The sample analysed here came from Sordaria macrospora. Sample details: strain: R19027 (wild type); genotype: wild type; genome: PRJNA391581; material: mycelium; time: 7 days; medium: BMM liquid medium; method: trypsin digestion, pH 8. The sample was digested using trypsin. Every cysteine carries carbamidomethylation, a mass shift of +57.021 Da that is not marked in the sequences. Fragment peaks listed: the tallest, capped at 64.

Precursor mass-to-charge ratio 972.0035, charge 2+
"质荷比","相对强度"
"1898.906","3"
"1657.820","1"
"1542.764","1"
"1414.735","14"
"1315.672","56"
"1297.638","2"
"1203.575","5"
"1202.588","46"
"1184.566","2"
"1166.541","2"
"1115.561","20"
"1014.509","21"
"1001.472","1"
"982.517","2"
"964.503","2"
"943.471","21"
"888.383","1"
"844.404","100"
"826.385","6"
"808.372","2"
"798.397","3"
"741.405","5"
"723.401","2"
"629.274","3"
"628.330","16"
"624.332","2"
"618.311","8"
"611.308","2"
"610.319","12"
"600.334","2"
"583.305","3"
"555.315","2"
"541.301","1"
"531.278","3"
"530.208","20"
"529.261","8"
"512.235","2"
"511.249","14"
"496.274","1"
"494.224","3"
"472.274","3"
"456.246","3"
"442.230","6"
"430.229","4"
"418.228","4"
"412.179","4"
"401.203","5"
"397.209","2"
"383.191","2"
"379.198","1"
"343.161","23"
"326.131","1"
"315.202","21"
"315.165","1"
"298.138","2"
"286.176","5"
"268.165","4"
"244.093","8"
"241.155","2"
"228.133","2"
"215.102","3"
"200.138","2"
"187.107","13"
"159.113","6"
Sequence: SVVDQVISTAVPESTDPAK, near certain
Molecular formula: C83H139N21O32 | Theoretical neutral mass: 1941.9895 Da | Intensity explained: 88% | Cleavages seen: 14 of 18 | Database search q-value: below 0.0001 | Source protein: Clathrin heavy chain (SMACR_05963, A0A8S8ZQY1) | Location: 977-995 | Protein's organism: Sordaria macrospora
Matched peaks: [(315.202, "y3"), (430.229, "y4"), (531.278, "y5"), (618.311, "y6"), (844.404, "y8"), (943.471, "y9"), (1014.509, "y10"), (1115.561, "y11"), (1202.588, "y12"), (1315.672, "y13"), (1414.735, "y14"), (1657.820, "y16"), (187.107, "b2"), (286.176, "b3"), (401.203, "b4"), (529.261, "b5"), (628.330, "b6"), (200.138, "y2-H2O"), (826.385, "y8-H2O"), (268.165, "b3-H2O"), (383.191, "b4-H2O"), (511.249, "b5-H2O"), (512.235, "b5-NH3"), (610.319, "b6-H2O"), (611.308, "b6-NH3"), (723.401, "b7-H2O"), (982.517, "b10-H2O"), (159.113, "a2"), (600.334, "a6"), (215.102, "int(VD)"), (228.133, "int(QV)"), (244.093, "int(DQ)"), (343.161, "int(VDQ)"), (397.209, "int(AVPE)"), (442.230, "int(VVDQ)"), (456.246, "int(DQVI)"), (530.208, "int(PESTD)")]